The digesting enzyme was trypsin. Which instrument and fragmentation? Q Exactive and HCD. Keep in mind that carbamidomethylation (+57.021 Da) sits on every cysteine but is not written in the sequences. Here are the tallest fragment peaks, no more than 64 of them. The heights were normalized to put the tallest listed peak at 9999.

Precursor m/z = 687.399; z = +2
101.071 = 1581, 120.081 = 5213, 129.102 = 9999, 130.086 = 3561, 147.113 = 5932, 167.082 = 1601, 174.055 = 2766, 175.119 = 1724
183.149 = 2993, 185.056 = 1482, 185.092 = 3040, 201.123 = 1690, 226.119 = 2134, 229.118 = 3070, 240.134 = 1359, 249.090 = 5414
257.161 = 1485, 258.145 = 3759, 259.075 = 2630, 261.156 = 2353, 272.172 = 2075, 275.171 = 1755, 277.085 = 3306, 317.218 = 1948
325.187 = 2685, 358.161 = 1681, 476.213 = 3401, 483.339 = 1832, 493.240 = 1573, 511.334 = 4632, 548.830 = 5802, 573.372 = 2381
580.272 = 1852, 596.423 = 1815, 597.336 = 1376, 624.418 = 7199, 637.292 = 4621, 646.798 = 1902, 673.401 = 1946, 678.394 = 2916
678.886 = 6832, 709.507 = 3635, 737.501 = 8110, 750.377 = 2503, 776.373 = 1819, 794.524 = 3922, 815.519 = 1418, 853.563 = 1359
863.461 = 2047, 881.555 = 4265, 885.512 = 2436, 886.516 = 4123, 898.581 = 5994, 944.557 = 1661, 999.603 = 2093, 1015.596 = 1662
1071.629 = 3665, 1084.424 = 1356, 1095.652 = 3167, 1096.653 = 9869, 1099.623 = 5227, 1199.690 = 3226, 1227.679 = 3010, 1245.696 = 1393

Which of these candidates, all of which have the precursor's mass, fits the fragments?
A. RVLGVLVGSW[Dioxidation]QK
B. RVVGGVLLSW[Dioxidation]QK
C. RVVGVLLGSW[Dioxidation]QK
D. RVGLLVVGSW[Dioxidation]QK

Candidate C. Matched b and y ions by option: 10 for A, 8 for B, 14 for C and 10 for D.

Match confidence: high
Fragment ions: 129.102 (y1-H2O), 737.501 (b7), 624.418 (b6), 678.886 (precursor-NH3 2+), 147.113 (y1), 1099.623 (b10), 511.334 (b5), 637.292 (y5), 881.555 (b9), 794.524 (b8), 258.145 (y2-NH3), 1071.629 (a10), 709.507 (a7), 130.086 (y1-NH3), 476.213 (y3-NH3), 1199.690 (a11), 1227.679 (b11), 678.394 (precursor-H2O 2+), 750.377 (y6), 863.461 (y7), 580.272 (y4), 483.339 (a5), 596.423 (a6), 275.171 (y2), 101.071 (imm Q), 493.240 (y3), 257.161 (y2-H2O), 853.563 (a9)